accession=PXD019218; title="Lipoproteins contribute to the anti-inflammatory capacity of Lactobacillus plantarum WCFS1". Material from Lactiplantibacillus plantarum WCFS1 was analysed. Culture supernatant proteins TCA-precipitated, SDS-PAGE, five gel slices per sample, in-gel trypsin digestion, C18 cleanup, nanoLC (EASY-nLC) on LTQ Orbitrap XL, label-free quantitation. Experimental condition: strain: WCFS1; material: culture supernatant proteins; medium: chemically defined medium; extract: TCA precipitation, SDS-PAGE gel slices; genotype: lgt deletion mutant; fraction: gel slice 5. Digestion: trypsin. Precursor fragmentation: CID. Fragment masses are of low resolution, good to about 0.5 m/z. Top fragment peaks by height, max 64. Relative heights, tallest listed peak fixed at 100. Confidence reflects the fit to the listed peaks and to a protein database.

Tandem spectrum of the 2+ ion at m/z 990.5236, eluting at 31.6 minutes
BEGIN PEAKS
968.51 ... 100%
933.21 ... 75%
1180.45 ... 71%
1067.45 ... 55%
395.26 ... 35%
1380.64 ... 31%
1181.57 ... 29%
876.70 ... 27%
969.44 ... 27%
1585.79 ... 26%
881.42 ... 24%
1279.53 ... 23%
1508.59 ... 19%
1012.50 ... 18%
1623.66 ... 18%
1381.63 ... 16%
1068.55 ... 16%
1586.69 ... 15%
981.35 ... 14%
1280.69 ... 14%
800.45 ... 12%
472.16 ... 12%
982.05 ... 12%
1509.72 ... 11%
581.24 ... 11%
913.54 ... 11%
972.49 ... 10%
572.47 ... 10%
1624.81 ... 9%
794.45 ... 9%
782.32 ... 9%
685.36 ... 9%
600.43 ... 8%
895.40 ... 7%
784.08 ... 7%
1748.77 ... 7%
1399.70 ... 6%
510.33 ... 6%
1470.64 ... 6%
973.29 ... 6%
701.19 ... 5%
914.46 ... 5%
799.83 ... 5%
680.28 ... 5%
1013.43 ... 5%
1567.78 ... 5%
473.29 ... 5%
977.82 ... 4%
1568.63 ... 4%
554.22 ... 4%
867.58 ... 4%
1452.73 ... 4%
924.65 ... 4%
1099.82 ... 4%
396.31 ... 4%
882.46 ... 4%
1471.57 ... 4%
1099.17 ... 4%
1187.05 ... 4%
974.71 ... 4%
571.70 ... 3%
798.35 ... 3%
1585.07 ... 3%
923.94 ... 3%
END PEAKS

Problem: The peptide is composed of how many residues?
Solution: Residues: 19.

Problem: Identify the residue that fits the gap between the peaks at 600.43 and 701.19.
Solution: With a residue mass of 101.05, threonine (T) matches the gap of 100.76.

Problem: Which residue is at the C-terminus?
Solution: Residue: arginine (R).

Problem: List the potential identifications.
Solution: {"DLKDGATVLVSSNVADYGR": "probable, 90%"}

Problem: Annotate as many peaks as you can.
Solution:
- y3, 395.26
- y4, 510.33
- y5, 581.24
- y6, 680.28
- y7, 794.45
- y8, 881.42
- y9, 968.51
- y10, 1067.45
- y11, 1180.45
- y12, 1279.53
- y13, 1380.64
- y15, 1508.59
- y16, 1623.66
- y17++, 876.70
- y18++, 933.21
- b4, 472.16
- b6, 600.43
- b7, 701.19
- b8, 800.45
- b9, 913.54
- b10, 1012.50
- b14, 1399.70
- b15, 1470.64
- b16, 1585.79
- b17, 1748.77
- y17-H2O++, 867.58
- y18-H2O++, 923.94
- b8-H2O, 782.32
- b9-H2O, 895.40
- b15-H2O, 1452.73
- b16-H2O, 1567.78
- precursor-H2O++, 981.35
- y3 iso1, 396.31
- b4 iso1, 473.29
- y8 iso1, 882.46
- b9 iso1, 914.46
- y9 iso1, 969.44
- b10 iso1, 1013.43
- y10 iso1, 1068.55
- y11 iso1, 1181.57
- y12 iso1, 1280.69
- b15 iso1, 1471.57
- y15 iso1, 1509.72
- b16 iso1, 1586.69
- y16 iso1, 1624.81

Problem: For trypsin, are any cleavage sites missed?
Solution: The number of missed sites is 1: after K3.

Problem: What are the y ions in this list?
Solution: y3, y4, y5, y6, y7, y8, y9, y10, y11, y12, y13, y15, y16, y17 and y18.

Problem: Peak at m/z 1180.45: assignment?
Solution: That peak, m/z 1180.45, is y11: the last 11 residues (LVSSNVADYGR), charge 1+.

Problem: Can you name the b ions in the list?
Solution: b4, b6, b7, b8, b9, b10, b14, b15, b16 and b17.